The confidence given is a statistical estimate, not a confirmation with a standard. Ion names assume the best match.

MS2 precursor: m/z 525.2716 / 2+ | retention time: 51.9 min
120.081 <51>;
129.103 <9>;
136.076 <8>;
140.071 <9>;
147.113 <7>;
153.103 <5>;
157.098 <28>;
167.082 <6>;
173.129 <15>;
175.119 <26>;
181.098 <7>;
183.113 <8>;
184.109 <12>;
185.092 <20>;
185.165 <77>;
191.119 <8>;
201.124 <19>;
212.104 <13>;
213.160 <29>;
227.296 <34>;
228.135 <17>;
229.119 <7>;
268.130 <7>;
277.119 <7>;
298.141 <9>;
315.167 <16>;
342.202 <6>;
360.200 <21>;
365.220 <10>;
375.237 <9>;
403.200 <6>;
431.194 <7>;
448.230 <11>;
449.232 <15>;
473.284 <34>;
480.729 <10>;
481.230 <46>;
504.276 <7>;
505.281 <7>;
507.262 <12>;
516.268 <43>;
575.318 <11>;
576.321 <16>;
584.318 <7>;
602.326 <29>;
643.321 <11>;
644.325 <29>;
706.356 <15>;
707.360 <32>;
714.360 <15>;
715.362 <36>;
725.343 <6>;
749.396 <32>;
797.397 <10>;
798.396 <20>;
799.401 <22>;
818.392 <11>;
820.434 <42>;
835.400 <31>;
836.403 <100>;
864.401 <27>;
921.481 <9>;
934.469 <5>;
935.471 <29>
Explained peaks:
  175.119 y1 +R
  360.200 y3 +GQ
  473.284 y4 +I
  602.326 y5 +E
  749.396 y6 +F
  820.434 y7 +A
  921.481 y8 +T
  584.318 y5-H2O
  212.104 b2-H2O
  431.194 b4-NH3
  516.268 precursor-H2O 2+
  120.081 F immonium
Rank 1: QTAFEIGQR
Reliability: secure
Formula: C45H72N14O15 | Monoisotopic mass: 1048.5302 Da | Share of listed intensity explained: 25% | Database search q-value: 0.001 | Observed mass: 1048.529 Da | Order not fixed by the main ion series: G7-Q8

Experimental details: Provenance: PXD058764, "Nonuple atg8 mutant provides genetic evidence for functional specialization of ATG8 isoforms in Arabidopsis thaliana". Sample from Arabidopsis thaliana. Experimental condition: strain: Col-0; material: seedlings, 7-day-old; extract: streptavidin pull-down of biotinylated proteins, on-bead trypsin digest. Digestion: trypsin. Instrument used: Orbitrap Exploris 480. Fragmentation used: HCD.